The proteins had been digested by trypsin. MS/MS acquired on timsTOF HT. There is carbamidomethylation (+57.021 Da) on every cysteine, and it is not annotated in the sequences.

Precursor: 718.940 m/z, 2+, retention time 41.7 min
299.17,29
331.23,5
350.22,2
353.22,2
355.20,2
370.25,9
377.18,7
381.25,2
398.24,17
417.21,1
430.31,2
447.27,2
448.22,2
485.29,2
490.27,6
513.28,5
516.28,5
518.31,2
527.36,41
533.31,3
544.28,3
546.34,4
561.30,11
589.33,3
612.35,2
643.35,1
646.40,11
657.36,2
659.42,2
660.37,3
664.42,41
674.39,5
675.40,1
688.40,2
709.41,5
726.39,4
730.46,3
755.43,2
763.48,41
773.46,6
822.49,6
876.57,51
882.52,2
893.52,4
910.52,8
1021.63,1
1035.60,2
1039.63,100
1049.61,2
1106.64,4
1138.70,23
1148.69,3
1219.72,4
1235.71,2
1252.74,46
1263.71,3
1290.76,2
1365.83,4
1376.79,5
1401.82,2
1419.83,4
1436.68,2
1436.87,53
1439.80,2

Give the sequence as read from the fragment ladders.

Given a precursor m/z of 718.940 and a charge of 2+, the neutral mass equals 1435.865 Da.

The y ladder begins at 19.018 (water plus a proton) and is read from the C-terminus:
y 331.23: +312.21 = a gap consistent with R + R
y 430.31: +99.08 = V
y 527.36: +97.05 = P
y 664.42: +137.06 = H
y 763.48: +99.06 = V
y 876.57: +113.09 = L/I
y 1039.63: +163.06 = Y
y 1138.70: +99.07 = V
y 1252.74: +114.04 = N
y 1365.83: +113.09 = L/I
The last y ion falls 71.04 short of MH+, which corresponds to A

b series (read from the N-terminus; start 1.007, a proton):
b 299.17: +298.16 = a gap, not read here
b 398.24: +99.07 = V
b 561.30: +163.06 = Y
b 674.39: +113.09 = L/I
b 773.46: +99.07 = V
b 910.52: +137.06 = H
b 1106.64: +196.12 = perhaps P + V (order unknown)
b 1219.72: +113.08 = L/I
b 1290.76: +71.04 = A
Delta mass, final b ion to full peptide (MH+ minus water): 128.10 = K

Record: peptide AINVYLVHPVIAK, matched; mass 1435.855 Da, calculated. The masses do not tell L from I, so that choice is not read from the ladders.

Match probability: 99%
Assignments: 331.23: y3, 430.31: y4, 527.36: y5, 664.42: y6, 763.48: y7, 876.57: y8, 1039.63: y9, 1138.70: y10, 1252.74: y11, 1365.83: y12, 299.17: b3, 398.24: b4, 561.30: b5, 674.39: b6, 773.46: b7, 910.52: b8, 1106.64: b10, 1219.72: b11, 1290.76: b12, 1235.71: y11-NH3, 544.28: b5-NH3, 657.36: b6-NH3, 370.25: a4, 533.31: a5, 882.52: a8, 1436.87: prec, 350.22: internal LVH, 377.18: internal NVY, 381.25: internal PVIA, 447.27: internal LVHP, 490.27: internal INVY, 513.28: internal YLVH